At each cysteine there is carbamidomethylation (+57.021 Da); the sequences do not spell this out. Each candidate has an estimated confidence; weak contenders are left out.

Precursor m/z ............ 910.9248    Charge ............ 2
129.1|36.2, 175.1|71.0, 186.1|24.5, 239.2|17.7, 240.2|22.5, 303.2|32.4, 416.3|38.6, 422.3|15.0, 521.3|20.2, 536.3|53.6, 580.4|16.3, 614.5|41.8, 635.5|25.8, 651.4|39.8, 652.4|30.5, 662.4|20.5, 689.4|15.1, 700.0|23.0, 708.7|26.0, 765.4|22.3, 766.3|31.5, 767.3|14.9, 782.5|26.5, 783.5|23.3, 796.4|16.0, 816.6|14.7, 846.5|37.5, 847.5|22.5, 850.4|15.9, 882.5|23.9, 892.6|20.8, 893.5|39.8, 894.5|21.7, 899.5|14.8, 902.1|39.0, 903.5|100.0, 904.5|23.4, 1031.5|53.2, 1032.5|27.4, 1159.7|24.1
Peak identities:
y1: 175.1
y4: 536.3
y5: 651.4
y6: 766.3
y7: 903.5
y8: 1031.5
y9: 1159.7
y9++: 580.4
b6: 662.4
y10-H2O++: 635.5
y11-H2O++: 700.0
precursor-H2O++: 902.1
y6 isotope: 767.3
y7 isotope: 904.5
y8 isotope: 1032.5
Proposed peptides:
  TSTDEQKKHDDFVDR (confidence 99%)
Formula: C75H117N23O30; Mass error: +0.8 ppm; Explained intensity: 48%; Bonds covered: 7 of 14; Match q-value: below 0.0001; Protein: Serine/threonine kinase YeaG (yeaG, P0ACY5); Organism: Escherichia coli; Precursor neutral mass: 1819.835 Da; Order taken from the database: T1-Q6, F12-D14

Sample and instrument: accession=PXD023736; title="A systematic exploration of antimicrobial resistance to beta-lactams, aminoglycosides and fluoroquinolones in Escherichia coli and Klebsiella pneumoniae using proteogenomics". Organism of origin: Escherichia coli. Recorded for this sample: material: cell pellet; medium: Mueller-Hinton II broth; time: overnight culture. Cleavage enzyme: trypsin. The measurements used Orbitrap Fusion Lumos as the mass spectrometer and HCD for fragmentation. Fragments were measured at unit resolution, so match them within 0.5 m/z.